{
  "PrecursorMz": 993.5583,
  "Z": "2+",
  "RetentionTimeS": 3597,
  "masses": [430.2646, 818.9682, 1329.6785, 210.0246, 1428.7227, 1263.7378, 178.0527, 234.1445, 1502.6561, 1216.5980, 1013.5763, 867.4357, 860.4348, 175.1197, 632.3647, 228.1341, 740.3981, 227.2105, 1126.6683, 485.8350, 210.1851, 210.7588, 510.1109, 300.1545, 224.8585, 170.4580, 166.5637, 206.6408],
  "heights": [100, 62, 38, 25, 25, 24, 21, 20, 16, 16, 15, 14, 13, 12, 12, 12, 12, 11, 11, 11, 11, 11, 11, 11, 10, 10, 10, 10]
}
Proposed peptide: VSYPIYHIENIVKPVSK
How sure: 90%
Modifications: none; Theoretical neutral mass: 1985.0986 Da; Cleavages seen: 7 of 16; Residues the ladder does not order: V1-Y3, P4-Y6, I8-N10, V12-K13, P14-V15, S16-K17
Matched peaks:
int(NI)	228.1341
y2+	234.1445
y4+	430.2646
y11++	632.3647
y14++	818.9682
b7+	860.4348
y10+	1126.6683
b10+	1216.5980
y11+	1263.7378
b11+	1329.6785

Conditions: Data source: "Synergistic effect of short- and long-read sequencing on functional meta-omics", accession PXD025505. The study compares short-read, long-read and hybrid metagenomic assemblies for gene and protein prediction. For one human fecal sample from a healthy volunteer, metatranscriptomic and metaproteomic data were used to check the metagenome-based protein predictions. The single metaproteomic run is searched against the predicted protein databases. Proteins co-extracted from frozen feces (Qiagen AllPrep, APP buffer precipitation); 1 µg run into one SDS gel band, in-gel reduction, alkylation and trypsin digestion; nanoLC-MS/MS with a 120 min gradient on a Q Exactive HF, data-dependent top-10. Recorded for this sample: organism: human gut metagenome; material: feces; clinical group: healthy; extract: protein fraction from sequential DNA/RNA/protein extraction, in-gel tryptic digest. The digest was prepared with trypsin. Instrument for these spectra: Q Exactive HF.